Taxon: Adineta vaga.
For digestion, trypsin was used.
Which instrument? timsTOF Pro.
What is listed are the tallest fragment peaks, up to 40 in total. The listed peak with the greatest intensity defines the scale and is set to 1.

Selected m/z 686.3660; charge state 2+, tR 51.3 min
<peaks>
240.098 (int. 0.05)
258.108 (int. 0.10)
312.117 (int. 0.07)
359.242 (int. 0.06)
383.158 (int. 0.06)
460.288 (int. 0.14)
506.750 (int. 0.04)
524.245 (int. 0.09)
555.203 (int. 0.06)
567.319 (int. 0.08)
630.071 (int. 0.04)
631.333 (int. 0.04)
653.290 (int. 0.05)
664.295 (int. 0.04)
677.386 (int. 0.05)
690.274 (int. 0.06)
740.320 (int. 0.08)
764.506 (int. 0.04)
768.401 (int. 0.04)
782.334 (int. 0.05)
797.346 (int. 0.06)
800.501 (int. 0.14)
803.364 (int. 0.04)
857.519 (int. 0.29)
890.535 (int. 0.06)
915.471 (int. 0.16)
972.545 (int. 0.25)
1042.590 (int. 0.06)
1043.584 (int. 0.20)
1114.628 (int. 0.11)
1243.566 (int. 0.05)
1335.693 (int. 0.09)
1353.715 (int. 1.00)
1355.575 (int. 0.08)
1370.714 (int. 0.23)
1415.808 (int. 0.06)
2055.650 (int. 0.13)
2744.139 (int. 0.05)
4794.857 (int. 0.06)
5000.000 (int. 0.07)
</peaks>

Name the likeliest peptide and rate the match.
- QEAADGINLTALR	firm, 99%

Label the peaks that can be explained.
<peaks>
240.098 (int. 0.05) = b(2)-H2O
258.108 (int. 0.10) = b(2)
312.117 (int. 0.07) = b(3)-NH3
359.242 (int. 0.06) = y(3)
383.158 (int. 0.06) = b(4)-NH3
460.288 (int. 0.14) = y(4)
506.750 (int. 0.04) = ?
524.245 (int. 0.09) = ?
555.203 (int. 0.06) = b(6)-NH3
567.319 (int. 0.08) = ?
630.071 (int. 0.04) = ?
631.333 (int. 0.04) = ?
653.290 (int. 0.05) = ?
664.295 (int. 0.04) = ?
677.386 (int. 0.05) = ?
690.274 (int. 0.06) = ?
740.320 (int. 0.08) = ?
764.506 (int. 0.04) = ?
768.401 (int. 0.04) = ?
782.334 (int. 0.05) = b(8)-NH3
797.346 (int. 0.06) = ?
800.501 (int. 0.14) = y(7)
803.364 (int. 0.04) = ?
857.519 (int. 0.29) = y(8)
890.535 (int. 0.06) = ?
915.471 (int. 0.16) = ?
972.545 (int. 0.25) = y(9)
1042.590 (int. 0.06) = ?
1043.584 (int. 0.20) = y(10)
1114.628 (int. 0.11) = y(11)
1243.566 (int. 0.05) = ?
1335.693 (int. 0.09) = ?
1353.715 (int. 1.00) = ?
1355.575 (int. 0.08) = ?
1370.714 (int. 0.23) = ?
1415.808 (int. 0.06) = ?
2055.650 (int. 0.13) = ?
2744.139 (int. 0.05) = ?
4794.857 (int. 0.06) = ?
5000.000 (int. 0.07) = ?
</peaks>

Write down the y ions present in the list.
y3, y4, y7, y8, y9, y10 and y11.

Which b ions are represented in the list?
b2.